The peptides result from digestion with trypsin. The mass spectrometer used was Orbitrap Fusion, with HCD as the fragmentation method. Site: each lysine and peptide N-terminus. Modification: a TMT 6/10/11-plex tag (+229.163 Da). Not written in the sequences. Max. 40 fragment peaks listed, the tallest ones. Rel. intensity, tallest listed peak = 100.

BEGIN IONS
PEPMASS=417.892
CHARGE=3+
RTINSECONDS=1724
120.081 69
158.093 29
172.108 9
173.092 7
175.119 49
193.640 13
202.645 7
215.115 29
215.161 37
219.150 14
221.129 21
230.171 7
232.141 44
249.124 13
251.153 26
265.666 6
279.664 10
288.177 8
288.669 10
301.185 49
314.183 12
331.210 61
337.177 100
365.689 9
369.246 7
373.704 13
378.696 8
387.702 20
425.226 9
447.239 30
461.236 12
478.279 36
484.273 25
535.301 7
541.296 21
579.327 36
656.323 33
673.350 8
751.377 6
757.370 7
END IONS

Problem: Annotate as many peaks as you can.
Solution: 175.12 [y1]; 232.14 [y2]; 331.21 [y3]; 478.28 [y4]; 579.33 [y5]; 751.38 [y7]; 193.64 [b1++]; 251.15 [b2++]; 279.66 [b3++]; 673.35 [b4]; 337.18 [b4++]; 387.70 [b5++]; 461.24 [b6++]; 158.09 [y1-NH3]; 215.12 [y2-NH3]; 314.18 [y3-NH3]; 484.27 [b2-NH3]; 541.30 [b3-NH3]; 656.32 [b4-NH3]; 757.37 [b5-NH3]; 378.70 [b5-H2O++]; 221.13 [internal TF-CO]; 249.12 [internal TF]; 120.08 [F immonium]; 230.17 [tag ion]

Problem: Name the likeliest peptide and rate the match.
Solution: RDGDTFVGR [very strong, 99%]